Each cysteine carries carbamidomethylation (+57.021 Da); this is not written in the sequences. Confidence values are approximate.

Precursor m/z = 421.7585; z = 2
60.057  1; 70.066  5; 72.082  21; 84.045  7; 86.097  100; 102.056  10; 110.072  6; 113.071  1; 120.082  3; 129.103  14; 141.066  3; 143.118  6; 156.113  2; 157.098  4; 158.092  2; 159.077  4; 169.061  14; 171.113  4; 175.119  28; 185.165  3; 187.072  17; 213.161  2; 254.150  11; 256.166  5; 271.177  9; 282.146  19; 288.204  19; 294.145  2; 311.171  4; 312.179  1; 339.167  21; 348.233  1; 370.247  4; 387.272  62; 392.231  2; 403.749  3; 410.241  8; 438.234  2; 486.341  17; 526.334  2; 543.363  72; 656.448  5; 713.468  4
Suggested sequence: EGLGVVLR - 0.99
Modified residues: none; Molecular formula: C37H67N11O11; Monoisotopic mass: 841.5022 Da; Precursor mass error: +0.3 ppm; Bonds covered: 7 of 7; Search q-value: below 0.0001; Observed mass: 841.502 Da; Residues the ladder does not order: none
Peak annotations: 86.097 -> immonium L/I | 543.363 -> y(5) | 387.272 -> y(3) | 175.119 -> y(1) | 339.167 -> b(4)-H2O | 72.082 -> immonium V | 282.146 -> b(3)-H2O | 288.204 -> y(2) | 187.072 -> b(2) | 486.341 -> y(4) | 129.103 -> GV-CO internal | 169.061 -> b(2)-H2O | 102.056 -> a(1) | 271.177 -> y(2)-NH3 | 84.045 -> immonium E-H2O | 143.118 -> GL-CO internal | 656.448 -> y(6) | 256.166 -> GVV internal | 370.247 -> y(3)-NH3 | 159.077 -> a(2) | 157.098 -> GV internal | 713.468 -> y(7) | 171.113 -> GL internal | 185.165 -> VL-CO internal | 158.092 -> y(1)-NH3 | 213.161 -> VL internal | 438.234 -> b(5)-H2O | 526.334 -> y(5)-NH3

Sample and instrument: Sample source (organism): Fusarium graminearum. Experimental condition: extract: stress granule-enriched fraction. Digestion protease: trypsin. The experiment used Q Exactive as its mass spectrometer.